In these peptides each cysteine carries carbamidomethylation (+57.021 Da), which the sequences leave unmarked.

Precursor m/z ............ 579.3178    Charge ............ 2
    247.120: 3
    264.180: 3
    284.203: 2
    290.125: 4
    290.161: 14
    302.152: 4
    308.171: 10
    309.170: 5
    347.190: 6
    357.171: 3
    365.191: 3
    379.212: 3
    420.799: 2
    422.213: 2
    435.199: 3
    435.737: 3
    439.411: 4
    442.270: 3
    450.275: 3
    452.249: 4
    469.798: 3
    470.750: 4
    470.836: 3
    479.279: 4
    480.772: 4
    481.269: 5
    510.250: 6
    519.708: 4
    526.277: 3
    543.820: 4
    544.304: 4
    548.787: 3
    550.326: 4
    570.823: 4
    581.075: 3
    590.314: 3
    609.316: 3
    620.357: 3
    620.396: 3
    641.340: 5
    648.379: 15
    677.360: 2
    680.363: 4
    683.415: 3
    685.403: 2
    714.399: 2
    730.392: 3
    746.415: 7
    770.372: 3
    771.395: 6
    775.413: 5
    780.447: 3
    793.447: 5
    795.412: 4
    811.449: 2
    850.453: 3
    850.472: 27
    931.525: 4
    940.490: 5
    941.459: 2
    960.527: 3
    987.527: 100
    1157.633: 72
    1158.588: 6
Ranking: {"AVHGLAVYEAK": "99%"}
Mods: none
Theoretical neutral mass: 1156.6241 Da
Precursor error: -2.6 ppm
Source protein: CopY/TcrY-family transcriptional regulator (CCNA_03252, A0A0H3CCU4)
Protein's organism: Caulobacter vibrioides
Neutral mass: 1156.621 Da
Order taken from the database: A1-V2, A10-K11
Ion assignments:
    247.120: 3 (n/a)
    264.180: 3 (n/a)
    284.203: 2 (n/a)
    290.125: 4 (n/a)
    290.161: 14 (b3-H2O)
    302.152: 4 (n/a)
    308.171: 10 (b3)
    309.170: 5 (n/a)
    347.190: 6 (y3)
    357.171: 3 (n/a)
    365.191: 3 (b4)
    379.212: 3 (int HGLA)
    420.799: 2 (n/a)
    422.213: 2 (n/a)
    435.199: 3 (n/a)
    435.737: 3 (n/a)
    439.411: 4 (n/a)
    442.270: 3 (n/a)
    450.275: 3 (n/a)
    452.249: 4 (n/a)
    469.798: 3 (n/a)
    470.750: 4 (b9 2+)
    470.836: 3 (n/a)
    479.279: 4 (n/a)
    480.772: 4 (n/a)
    481.269: 5 (n/a)
    510.250: 6 (y4)
    519.708: 4 (n/a)
    526.277: 3 (n/a)
    543.820: 4 (n/a)
    544.304: 4 (n/a)
    548.787: 3 (n/a)
    550.326: 4 (n/a)
    570.823: 4 (n/a)
    581.075: 3 (n/a)
    590.314: 3 (n/a)
    609.316: 3 (y5)
    620.357: 3 (n/a)
    620.396: 3 (n/a)
    641.340: 5 (n/a)
    648.379: 15 (b7)
    677.360: 2 (n/a)
    680.363: 4 (y6)
    683.415: 3 (n/a)
    685.403: 2 (n/a)
    714.399: 2 (n/a)
    730.392: 3 (n/a)
    746.415: 7 (n/a)
    770.372: 3 (n/a)
    771.395: 6 (n/a)
    775.413: 5 (n/a)
    780.447: 3 (n/a)
    793.447: 5 (y7)
    795.412: 4 (n/a)
    811.449: 2 (b8)
    850.453: 3 (n/a)
    850.472: 27 (y8)
    931.525: 4 (n/a)
    940.490: 5 (b9)
    941.459: 2 (n/a)
    960.527: 3 (n/a)
    987.527: 100 (y9)
    1157.633: 72 (precursor)
    1158.588: 6 (n/a)

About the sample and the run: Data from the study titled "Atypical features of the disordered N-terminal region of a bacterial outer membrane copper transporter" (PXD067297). This sample is of Caulobacter vibrioides NA1000 origin. For digestion, trypsin was used. Instrument used: timsTOF Pro.